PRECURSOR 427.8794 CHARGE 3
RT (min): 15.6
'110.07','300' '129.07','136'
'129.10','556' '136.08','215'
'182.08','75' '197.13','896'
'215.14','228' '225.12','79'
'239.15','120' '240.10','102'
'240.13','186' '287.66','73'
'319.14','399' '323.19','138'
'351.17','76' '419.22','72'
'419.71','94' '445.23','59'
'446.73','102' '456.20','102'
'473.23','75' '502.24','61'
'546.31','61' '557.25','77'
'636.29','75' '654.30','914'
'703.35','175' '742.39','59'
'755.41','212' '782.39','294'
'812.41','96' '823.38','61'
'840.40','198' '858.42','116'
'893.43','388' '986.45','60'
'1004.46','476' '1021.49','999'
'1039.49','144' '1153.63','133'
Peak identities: y8-18 1021.49, y5 654.30, y2 319.14, y7-17 893.43, immonium H 110.07, y6 782.39, a2 215.14, immonium Y 136.08, y8 1039.49, y3 456.20, y7-18(2+) 446.73, b2-18 225.12, y4 557.25, y1 182.08, PTHH internal 473.23, y5-18 636.29
First choice: ELEQKPTHHY
Estimated probability: 99%
Modifications: none; Chemical formula: C57H84N16O18; Monoisotopic mass: 1280.6149 Da; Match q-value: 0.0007; Protein match: WD repeat-containing protein 81 (WDR81, Q562E7); Location: 1856-1865; Observed mass: 1280.616 Da; Stretches of unproven order: E1-L2, E3-Q4

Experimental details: Species: Homo sapiens. Recorded for this sample: material: primary tumor tissue (colon); clinical group: colorectal adenocarcinoma; extract: HLA class I peptides (W6/32 immunoprecipitation). Digestion: none; peptides measured without protease treatment. The spectra were recorded on Orbitrap Ascend.